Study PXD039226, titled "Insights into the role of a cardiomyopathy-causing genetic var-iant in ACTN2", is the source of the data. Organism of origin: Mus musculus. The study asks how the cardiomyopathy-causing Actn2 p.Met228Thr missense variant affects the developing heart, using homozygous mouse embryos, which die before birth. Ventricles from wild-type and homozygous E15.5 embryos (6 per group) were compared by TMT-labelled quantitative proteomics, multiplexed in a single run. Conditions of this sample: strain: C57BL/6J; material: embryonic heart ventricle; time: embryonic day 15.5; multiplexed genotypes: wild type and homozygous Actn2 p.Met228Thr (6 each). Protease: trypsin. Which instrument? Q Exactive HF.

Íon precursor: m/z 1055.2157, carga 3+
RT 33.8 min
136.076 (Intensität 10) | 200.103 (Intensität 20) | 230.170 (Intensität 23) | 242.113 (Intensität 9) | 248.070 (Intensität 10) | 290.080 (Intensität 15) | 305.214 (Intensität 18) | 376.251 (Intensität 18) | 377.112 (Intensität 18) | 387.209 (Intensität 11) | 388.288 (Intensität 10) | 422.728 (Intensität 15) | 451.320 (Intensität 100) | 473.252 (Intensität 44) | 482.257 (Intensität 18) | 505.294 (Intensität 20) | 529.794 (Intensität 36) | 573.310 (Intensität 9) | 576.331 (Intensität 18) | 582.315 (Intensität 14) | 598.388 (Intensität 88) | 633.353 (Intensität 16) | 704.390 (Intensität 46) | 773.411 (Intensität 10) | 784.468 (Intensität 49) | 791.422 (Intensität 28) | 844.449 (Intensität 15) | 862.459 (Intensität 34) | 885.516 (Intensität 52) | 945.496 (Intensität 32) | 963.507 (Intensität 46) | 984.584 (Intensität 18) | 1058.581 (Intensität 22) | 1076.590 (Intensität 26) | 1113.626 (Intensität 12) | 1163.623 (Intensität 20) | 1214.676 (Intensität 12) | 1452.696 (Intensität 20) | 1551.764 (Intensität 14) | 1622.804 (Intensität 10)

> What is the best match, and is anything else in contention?
(tmtpro)-AEAGASATLSC(cam)EVAQAQTEVTWFK(tmtpro)
Posterior probability: 0.99

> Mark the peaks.
200.10  internal AQ
248.07  internal SC(cam)
290.08  internal C(cam)E
305.21  cleaved tag
376.25  b1
377.11  internal SC(cam)E
451.32  y1
505.29  b2
576.33  b3
598.39  y2
633.35  b4
704.39  b5
773.41  b6-H2O
784.47  y3
791.42  b6
844.45  b7-H2O
862.46  b7
885.52  y4
945.50  b8-H2O
963.51  b8
984.58  y5
1058.58  b9-H2O
1076.59  b9
1113.63  y6
1163.62  b10
1214.68  y7
1452.70  b12
1551.76  b13
1622.80  b14

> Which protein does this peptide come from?
Obscurin (Obscn, A2AAJ9), residues 967 to 990.

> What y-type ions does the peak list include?
y1, y2, y3, y4, y5, y6 and y7.